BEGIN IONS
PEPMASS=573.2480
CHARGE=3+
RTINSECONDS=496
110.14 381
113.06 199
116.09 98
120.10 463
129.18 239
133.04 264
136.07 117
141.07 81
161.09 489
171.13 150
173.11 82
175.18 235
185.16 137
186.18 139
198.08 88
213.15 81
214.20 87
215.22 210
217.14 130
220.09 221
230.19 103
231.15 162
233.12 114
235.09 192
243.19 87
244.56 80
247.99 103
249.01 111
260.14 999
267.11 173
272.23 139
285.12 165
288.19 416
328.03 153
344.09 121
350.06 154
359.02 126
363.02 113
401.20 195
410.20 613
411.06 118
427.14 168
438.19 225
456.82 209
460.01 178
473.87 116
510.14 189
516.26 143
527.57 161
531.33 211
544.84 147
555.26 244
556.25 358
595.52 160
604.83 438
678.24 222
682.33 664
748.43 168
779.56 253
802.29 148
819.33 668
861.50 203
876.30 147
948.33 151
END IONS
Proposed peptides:
1) C(+57.02)SDFFIEHSQYER: high
Mods: carbamidomethylation on C1; Calculated mass: 1716.7202 Da; Precursor error: +1.1 ppm; Matched intensity: 38%; Order not shown by the fragments: S9-E12
Fragment annotation: immonium H at 110.14; immonium F at 120.10; a1 at 133.04; immonium Y at 136.07; y1 at 175.18; a2 at 220.09; b2 at 247.99; b3 at 363.02; y6(2+) at 410.20; b4 at 510.14; y8(2+) at 531.33; y9(2+) at 604.83; y10(2+) at 678.24; y5 at 682.33; y12(2+) at 779.56; y6 at 819.33; y7 at 948.33

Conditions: Spectral libraries for DIA and PRM assays of viral proteins were also generated. Cell lysates digested, fractionated, analysed by LC-MS/MS on an Orbitrap Fusion Lumos. Protease for the digest: trypsin. The mass spectrometer used for acquisition was Orbitrap Fusion Lumos. Fragments were measured at unit resolution, so match them within 0.5 m/z.